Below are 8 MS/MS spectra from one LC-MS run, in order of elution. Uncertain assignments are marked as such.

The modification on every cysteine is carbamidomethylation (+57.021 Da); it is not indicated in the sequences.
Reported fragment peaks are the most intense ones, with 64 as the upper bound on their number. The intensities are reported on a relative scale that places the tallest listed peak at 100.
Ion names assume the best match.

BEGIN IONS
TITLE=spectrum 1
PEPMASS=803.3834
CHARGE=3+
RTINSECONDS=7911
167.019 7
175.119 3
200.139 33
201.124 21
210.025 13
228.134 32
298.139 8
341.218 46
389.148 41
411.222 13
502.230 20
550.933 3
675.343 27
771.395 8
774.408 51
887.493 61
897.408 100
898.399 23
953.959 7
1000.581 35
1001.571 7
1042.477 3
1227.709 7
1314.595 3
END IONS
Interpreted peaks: 175.119 = y1 +R | 1042.477 = y10 | 1314.595 = y13 +GTN | 897.408 = y18++ | 953.959 = y19++ +I | 389.148 = b3 +DIC | 502.230 = b4 +L | 201.124 = a2
First choice: DICLIPSSAHGTNPATAHMAGMR - 90%
Monoisotopic mass: 2407.1195 Da | Mass error: +3.7 ppm | Protein's organism: Pseudomonas putida | Stretches of unproven order: D1-C3, P6-H10, G11-N13, P14-M22

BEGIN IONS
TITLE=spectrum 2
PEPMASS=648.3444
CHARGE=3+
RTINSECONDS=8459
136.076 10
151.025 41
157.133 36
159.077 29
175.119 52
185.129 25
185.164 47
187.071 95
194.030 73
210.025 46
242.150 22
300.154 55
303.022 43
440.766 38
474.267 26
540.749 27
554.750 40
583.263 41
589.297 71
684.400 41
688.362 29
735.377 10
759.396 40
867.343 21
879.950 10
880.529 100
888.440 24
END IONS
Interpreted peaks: 175.119 = y1 +R | 474.267 = y4 +ALD | 589.297 = y5 +D | 688.362 = y6 +V | 759.396 = y7 +A | 888.440 = y8 +E | 879.950 = y15++ | 185.129 = b2 +LA | 735.377 = b13++ | 157.133 = a2 | 300.154 = internal EAV
First choice: LAESRKELQEAVDALDR - 90%
Monoisotopic mass: 1942.0120 Da | Mass error: -0.3 ppm | Protein's organism: Pseudomonas putida | Stretches of unproven order: L1-A2, E3-Q9, A14-D16

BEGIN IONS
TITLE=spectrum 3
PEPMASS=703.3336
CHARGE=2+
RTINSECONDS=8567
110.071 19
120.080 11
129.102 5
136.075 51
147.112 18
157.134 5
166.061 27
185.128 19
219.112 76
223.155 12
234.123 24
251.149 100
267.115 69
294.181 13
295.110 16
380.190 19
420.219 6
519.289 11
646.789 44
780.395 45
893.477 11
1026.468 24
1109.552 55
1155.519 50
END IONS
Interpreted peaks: 147.112 = y1 +K | 294.181 = y2 +F | 1026.468 = y9 | 1155.519 = y10 +E | 646.789 = y11++ +H | 251.149 = b2 +LH | 380.190 = b3 +E | 129.102 = y1-H2O | 223.155 = a2 | 110.071 = H immonium | 120.080 = F immonium
First choice: LHEGDQVMAMFK - 90%
Monoisotopic mass: 1404.6530 Da | Mass error: -0.2 ppm | Protein's organism: Pseudomonas putida | Stretches of unproven order: G4-M10

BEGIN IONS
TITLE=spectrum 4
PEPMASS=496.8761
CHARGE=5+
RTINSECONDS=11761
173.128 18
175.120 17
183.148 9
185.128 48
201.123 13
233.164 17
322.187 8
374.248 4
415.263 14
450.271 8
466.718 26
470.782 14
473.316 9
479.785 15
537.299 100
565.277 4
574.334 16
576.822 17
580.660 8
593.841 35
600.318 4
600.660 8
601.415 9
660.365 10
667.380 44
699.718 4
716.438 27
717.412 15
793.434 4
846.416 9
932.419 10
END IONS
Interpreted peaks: 175.120 = y1 +R | 374.248 = y3 +AK | 473.316 = y4 +V | 601.415 = y5 +K | 716.438 = y6 +D | 415.263 = y7++ +I | 479.785 = y8++ +E | 537.299 = y9++ +D | 593.841 = y10++ +I | 667.380 = y11++ +F | 580.660 = y15+++ | 185.128 = b2 +AL | 470.782 = y8-H2O++
First choice: ALEAVEQHGIVFIDEIDKVAKR - 99%
Monoisotopic mass: 2479.3435 Da | Mass error: +0.3 ppm | Protein's organism: Pseudomonas putida | Stretches of unproven order: A1-L2, E3-Q7, H8-V11, A20-K21

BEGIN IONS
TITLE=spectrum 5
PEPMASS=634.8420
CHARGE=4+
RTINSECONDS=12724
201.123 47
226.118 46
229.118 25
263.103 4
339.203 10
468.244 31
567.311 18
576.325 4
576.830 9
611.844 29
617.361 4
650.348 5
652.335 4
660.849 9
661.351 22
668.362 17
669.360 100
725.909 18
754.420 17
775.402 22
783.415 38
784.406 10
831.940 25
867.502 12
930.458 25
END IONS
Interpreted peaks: 617.361 = y6 | 754.420 = y7 +H | 867.502 = y8 +L | 576.325 = y11++ +NGI | 611.844 = y12++ +A | 669.360 = y13++ +D | 725.909 = y14++ +I | 783.415 = y15++ +D | 660.849 = y13-NH3++ | 201.123 = internal VT | 226.118 = internal PQ | 229.118 = internal EV | 263.103 = internal FD | 339.203 = internal PQI | 468.244 = internal PQIE | 567.311 = internal PQIEV | 668.362 = internal PQIEVT
First choice: GVPQIEVTFDIDANGILHVGAKDK - 90%
Monoisotopic mass: 2535.3333 Da | Mass error: +2.2 ppm | Protein's organism: Pseudomonas putida | Stretches of unproven order: G1-F9, N14-I16, V19-K24

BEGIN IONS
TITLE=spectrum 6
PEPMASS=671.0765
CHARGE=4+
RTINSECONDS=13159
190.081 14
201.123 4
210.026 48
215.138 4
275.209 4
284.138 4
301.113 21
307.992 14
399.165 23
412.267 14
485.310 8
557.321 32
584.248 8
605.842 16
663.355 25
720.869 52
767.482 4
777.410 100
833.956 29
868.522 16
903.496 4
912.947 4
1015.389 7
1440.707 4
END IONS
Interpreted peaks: 275.209 = y2 +KK | 412.267 = y3 +H | 767.482 = y6 +ELL | 868.522 = y7 +T | 605.842 = y11++ | 663.355 = y12++ +D | 720.869 = y13++ +D | 777.410 = y14++ +L | 833.956 = y15++ +I | 301.113 = b3 +DGQ | 584.248 = b5 +PW | 1015.389 = b9 | 215.138 = internal LT | 284.138 = internal PW | 399.165 = internal PWD
First choice: DGQPWDANMILDDGGDLTELLHKK - 45%; DGQPWDANMILDDGGDLTEILHKK - 45%

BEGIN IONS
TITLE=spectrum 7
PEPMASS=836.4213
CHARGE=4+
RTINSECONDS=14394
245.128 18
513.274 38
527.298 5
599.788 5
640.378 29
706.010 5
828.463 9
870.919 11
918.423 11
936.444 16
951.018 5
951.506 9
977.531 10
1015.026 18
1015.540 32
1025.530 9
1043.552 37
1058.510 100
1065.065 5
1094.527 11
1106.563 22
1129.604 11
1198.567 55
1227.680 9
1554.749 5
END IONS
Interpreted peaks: 1198.567 = y9 | 599.788 = y9++ | 1554.749 = y12 +IQD | 870.919 = y14++ +SV | 936.444 = y15++ +M | 1058.510 = y17++ +PF | 706.010 = y17+++ | 527.298 = b4 | 640.378 = b5 +L | 828.463 = b7 +ST | 1043.552 = b10 +GTG | 1227.680 = b12 +LA | 951.506 = b18++ | 1015.540 = b19++ +Q | 1025.530 = b10-H2O | 513.274 = b10-H2O++ | 245.128 = internal PF
First choice: HLYLLSTGTGLAPFMSVIQDPETYERFEK - 90%
Monoisotopic mass: 3341.6642 Da | Mass error: -2.4 ppm | Protein's organism: Pseudomonas putida | Stretches of unproven order: H1-L4, S6-T7, G8-G10, L11-A12, P13-F14, S16-V17, P21-K29

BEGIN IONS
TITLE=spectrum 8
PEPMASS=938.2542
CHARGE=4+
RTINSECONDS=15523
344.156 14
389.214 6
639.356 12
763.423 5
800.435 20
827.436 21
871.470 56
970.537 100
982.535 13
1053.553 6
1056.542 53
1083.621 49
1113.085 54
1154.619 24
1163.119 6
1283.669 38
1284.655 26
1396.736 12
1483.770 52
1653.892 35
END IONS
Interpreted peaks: 389.214 = y4 | 639.356 = y6 +HL | 982.535 = y9 +TLE | 1053.553 = y10 +A | 1154.619 = y11 +T | 1283.669 = y12 +E | 1396.736 = y13 +L | 1483.770 = y14 +S | 1653.892 = y16 +GL | 827.436 = y16++ | 1056.542 = y20++ | 1113.085 = y21++ +I | 800.435 = b7 | 871.470 = b8 +A | 970.537 = b9 +V | 1083.621 = b10 +L | 763.423 = b15++ | 344.156 = internal TGGQ
First choice: KAMLQDIAVLTGGQVISEEIGLSLETATLEHLGNAK - 90%
Monoisotopic mass: 3748.9921 Da | Mass error: -1.2 ppm | Protein's organism: Pseudomonas putida | Stretches of unproven order: K1-I7, T11-V15, S17-I20, G21-L22, T28-E30, H31-L32, G33-K36

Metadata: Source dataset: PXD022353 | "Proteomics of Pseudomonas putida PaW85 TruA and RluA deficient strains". The biological source of the sample is Pseudomonas putida KT2440. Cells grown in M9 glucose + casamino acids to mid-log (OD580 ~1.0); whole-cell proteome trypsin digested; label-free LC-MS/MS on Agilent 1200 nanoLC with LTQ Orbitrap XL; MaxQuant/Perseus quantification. Sample details: strain: PaW85 (KT2440 isogenic); material: whole cells; genotype: truA deletion; medium: M9 glucose + casamino acids; time: mid-log phase. Proteins were proteolysed with trypsin. Mass spectrometer used: LTQ Orbitrap XL.